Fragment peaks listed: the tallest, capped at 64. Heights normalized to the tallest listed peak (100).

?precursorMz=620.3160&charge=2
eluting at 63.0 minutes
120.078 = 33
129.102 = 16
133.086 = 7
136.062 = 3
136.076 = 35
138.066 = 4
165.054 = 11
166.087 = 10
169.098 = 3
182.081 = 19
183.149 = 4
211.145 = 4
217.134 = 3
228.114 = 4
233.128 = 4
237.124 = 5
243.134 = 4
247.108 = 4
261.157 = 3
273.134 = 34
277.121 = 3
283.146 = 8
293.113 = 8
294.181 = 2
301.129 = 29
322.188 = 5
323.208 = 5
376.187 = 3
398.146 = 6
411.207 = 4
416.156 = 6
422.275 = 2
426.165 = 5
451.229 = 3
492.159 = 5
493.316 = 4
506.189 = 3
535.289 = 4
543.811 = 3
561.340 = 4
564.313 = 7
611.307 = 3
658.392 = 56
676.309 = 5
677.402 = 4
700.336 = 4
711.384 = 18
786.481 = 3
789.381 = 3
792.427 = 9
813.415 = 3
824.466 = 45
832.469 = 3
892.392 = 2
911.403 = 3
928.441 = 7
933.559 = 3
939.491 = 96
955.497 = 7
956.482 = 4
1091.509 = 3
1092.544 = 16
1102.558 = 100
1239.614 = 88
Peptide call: HYDLFIERF
Chance of being right: 99%
Calculated monoisotopic mass: 1238.6084 Da
Matched intensity: 62%
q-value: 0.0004
Species: Homo sapiens
Neutral mass: 1238.617 Da
Peak annotations:
120.078 = 33 "none"
129.102 = 16 "none"
133.086 = 7 "none"
136.062 = 3 "none"
136.076 = 35 "immonium Y"
138.066 = 4 "none"
165.054 = 11 "none"
166.087 = 10 "y1"
169.098 = 3 "none"
182.081 = 19 "none"
183.149 = 4 "none"
211.145 = 4 "none"
217.134 = 3 "none"
228.114 = 4 "none"
233.128 = 4 "none"
237.124 = 5 "none"
243.134 = 4 "internal IE"
247.108 = 4 "none"
261.157 = 3 "internal LF"
273.134 = 34 "a2"
277.121 = 3 "none"
283.146 = 8 "none"
293.113 = 8 "none"
294.181 = 2 "none"
301.129 = 29 "b2"
322.188 = 5 "y2"
323.208 = 5 "none"
376.187 = 3 "internal DLF"
398.146 = 6 "b3-H2O"
411.207 = 4 "none"
416.156 = 6 "b3"
422.275 = 2 "none"
426.165 = 5 "none"
451.229 = 3 "y3"
492.159 = 5 "none"
493.316 = 4 "none"
506.189 = 3 "none"
535.289 = 4 "none"
543.811 = 3 "none"
561.340 = 4 "none"
564.313 = 7 "y4"
611.307 = 3 "prec-H2O 2+"
658.392 = 56 "none"
676.309 = 5 "b5"
677.402 = 4 "none"
700.336 = 4 "none"
711.384 = 18 "y5"
786.481 = 3 "none"
789.381 = 3 "none"
792.427 = 9 "none"
813.415 = 3 "none"
824.466 = 45 "y6"
832.469 = 3 "none"
892.392 = 2 "none"
911.403 = 3 "none"
928.441 = 7 "none"
933.559 = 3 "none"
939.491 = 96 "y7"
955.497 = 7 "none"
956.482 = 4 "none"
1091.509 = 3 "none"
1092.544 = 16 "none"
1102.558 = 100 "y8"
1239.614 = 88 "prec"

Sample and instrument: Organism: Homo sapiens. Recorded for this sample: strain: C1R.B*35:01; material: B-lymphoblastoid cells; genotype: transfected with HLA-B*35:01; treatment: uninfected; extract: HLA class I peptides immunopurified with W6/32 antibody; fraction: pool 5. No protease was used to prepare these peptides. Analysis was carried out on Q Exactive.